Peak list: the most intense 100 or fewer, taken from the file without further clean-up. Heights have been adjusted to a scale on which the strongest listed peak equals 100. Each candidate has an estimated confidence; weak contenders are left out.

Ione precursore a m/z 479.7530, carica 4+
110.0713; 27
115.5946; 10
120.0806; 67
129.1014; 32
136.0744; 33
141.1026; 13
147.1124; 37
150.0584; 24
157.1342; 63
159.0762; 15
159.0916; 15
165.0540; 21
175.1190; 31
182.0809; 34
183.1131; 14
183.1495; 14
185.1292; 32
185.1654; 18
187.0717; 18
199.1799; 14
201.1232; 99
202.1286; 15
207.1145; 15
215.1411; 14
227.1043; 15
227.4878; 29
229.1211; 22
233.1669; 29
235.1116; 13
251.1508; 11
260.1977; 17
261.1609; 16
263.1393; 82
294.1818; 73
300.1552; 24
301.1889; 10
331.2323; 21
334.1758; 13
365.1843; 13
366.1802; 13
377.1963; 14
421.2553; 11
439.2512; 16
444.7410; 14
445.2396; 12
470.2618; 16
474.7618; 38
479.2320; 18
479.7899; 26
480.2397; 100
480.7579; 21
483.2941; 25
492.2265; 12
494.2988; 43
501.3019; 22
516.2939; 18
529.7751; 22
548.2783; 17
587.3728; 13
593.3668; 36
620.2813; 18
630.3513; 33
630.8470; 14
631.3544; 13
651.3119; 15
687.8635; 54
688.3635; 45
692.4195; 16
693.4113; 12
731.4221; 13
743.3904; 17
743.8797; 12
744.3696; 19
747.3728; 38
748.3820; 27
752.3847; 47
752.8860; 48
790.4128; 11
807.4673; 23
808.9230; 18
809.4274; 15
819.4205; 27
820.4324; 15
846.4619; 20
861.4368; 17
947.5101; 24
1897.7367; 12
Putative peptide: LADLEDALQKAKQDMAR
Confidence: firm, 99%
Other contenders: -
Formula: C80H138N24O28S
Monoisotopic mass: 1914.9833 Da
Backbone bonds with an ion: 11 of 16
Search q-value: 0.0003
Residues the ladder does not order: L1-A2, A7-Q9, A11-K12, M15-A16
Peak identities: {"157.1342": "a2+", "175.1190": "y1+", "185.1292": "b2+", "300.1552": "b3+", "366.1802": "y6-NH3++", "377.1963": "y3+", "492.2265": "y4+", "529.7751": "y9-NH3++", "620.2813": "y5+", "630.3513": "y11++", "630.8470": "y11++ isotope", "631.3544": "y11++ 2nd isotope", "687.8635": "y12++", "688.3635": "y12++ isotope", "743.3904": "y13-H2O++", "743.8797": "y13-NH3++", "752.3847": "y13++", "752.8860": "y13++ isotope", "808.9230": "y14++", "809.4274": "y14++ isotope", "819.4205": "y7+", "947.5101": "y8+"}

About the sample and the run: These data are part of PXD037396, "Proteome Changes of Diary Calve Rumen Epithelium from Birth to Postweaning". Biological source: Bos taurus. Experimental condition: strain: Holstein; material: rumen epithelium. Digestion: trypsin. How were the spectra acquired? On Q Exactive HF, using HCD.